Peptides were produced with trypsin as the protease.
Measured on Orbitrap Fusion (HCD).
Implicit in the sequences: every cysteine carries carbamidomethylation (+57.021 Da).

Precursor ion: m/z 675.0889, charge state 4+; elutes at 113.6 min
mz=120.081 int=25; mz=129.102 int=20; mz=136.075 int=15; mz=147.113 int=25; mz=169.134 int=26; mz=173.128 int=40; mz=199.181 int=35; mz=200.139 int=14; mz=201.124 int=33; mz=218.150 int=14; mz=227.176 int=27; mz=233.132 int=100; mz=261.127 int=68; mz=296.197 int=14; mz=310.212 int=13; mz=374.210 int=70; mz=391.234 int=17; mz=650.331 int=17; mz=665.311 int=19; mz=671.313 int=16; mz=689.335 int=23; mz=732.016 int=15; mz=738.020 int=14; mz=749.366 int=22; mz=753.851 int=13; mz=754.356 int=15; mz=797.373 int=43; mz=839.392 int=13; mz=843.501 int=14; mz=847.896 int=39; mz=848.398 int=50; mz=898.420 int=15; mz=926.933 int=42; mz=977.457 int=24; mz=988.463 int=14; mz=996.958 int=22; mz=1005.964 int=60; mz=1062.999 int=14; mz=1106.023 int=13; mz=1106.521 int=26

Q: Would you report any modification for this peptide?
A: Yes. To report: oxidation on M1.

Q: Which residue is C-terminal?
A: Lysine (K).

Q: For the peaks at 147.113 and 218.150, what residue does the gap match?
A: A gap of 71.037 fits alanine (A), residue mass 71.037.

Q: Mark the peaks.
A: 120.081 [immonium F]; 129.102 [y1-18]; 147.113 [y1]; 199.181 [internal LL-28]; 200.139 [y2-18]; 201.124 [y2-17]; 218.150 [y2]; 227.176 [internal LL]; 233.132 [a2]; 261.127 [b2]; 310.212 [b3-64]; 374.210 [b3]; 650.331 [b18^3+]; 689.335 [y12^2+]; 749.366 [y7]; 753.851 [y13^2+]; 754.356 [y13^2+ iso1]; 797.373 [y14^2+]; 847.896 [y15^2+]; 848.398 [y15^2+ iso1]; 898.420 [y16^2+]; 926.933 [y17^2+]; 977.457 [y18^2+]; 996.958 [y19-18^2+]; 1005.964 [y19^2+]; 1106.023 [y21^2+]; 1106.521 [y21^2+ iso1]

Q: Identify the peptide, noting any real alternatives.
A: M[Oxidation]LLLSLGTGTTSEFDKTHTAEETAK
Probability correct: 99%

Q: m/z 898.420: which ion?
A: The peak at m/z 898.420 is assigned to y16^2+, which represents the last 16 residues (TTSEFDKTHTAEETAK), charge 2+.

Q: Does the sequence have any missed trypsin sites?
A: 1 (after K16).